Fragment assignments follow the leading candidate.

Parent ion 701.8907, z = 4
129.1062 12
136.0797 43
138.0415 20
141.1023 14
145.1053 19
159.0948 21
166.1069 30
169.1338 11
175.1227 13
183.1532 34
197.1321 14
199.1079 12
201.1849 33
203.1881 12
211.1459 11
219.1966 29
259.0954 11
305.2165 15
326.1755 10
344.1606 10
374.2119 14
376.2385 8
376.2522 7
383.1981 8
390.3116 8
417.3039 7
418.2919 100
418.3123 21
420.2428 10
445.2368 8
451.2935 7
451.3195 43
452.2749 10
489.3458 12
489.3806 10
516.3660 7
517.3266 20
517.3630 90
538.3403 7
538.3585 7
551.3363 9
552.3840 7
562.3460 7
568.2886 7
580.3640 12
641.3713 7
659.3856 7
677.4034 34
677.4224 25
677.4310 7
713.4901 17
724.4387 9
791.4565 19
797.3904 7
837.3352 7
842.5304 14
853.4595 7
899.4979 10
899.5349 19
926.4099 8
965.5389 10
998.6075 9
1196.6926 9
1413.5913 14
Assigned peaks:
451.32  y1
580.36  y2
677.42  y3
791.46  y4
418.29  b1
517.36  b2
713.49  b4
842.53  b5
899.53  b6
998.61  b7
562.35  y2-H2O
1196.69  b9-H2O
Likeliest peptide: [iTRAQ8plex]-LVPVEGVESPLYALEINPEK[iTRAQ8plex]
Probability: 0.99
Alternatives: none
Chemical formula: C115[13C]14H210N28[15N]2O38; Monoisotopic mass: 2803.5833 Da; Mass error: -17.7 ppm; Explained intensity: 34%; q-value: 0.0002; Measured neutral mass: 2803.534 Da; Order not fixed by the main ion series: P3-V4, E8-I16

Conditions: The material is from Arachis hypogaea. Sample details: run type: fraction series; material: shell; extract: high-pH reversed-phase peptide fraction; itraq channels: mixed treatment conditions. Digestion: trypsin. The experiment used TripleTOF 5600 as its mass spectrometer.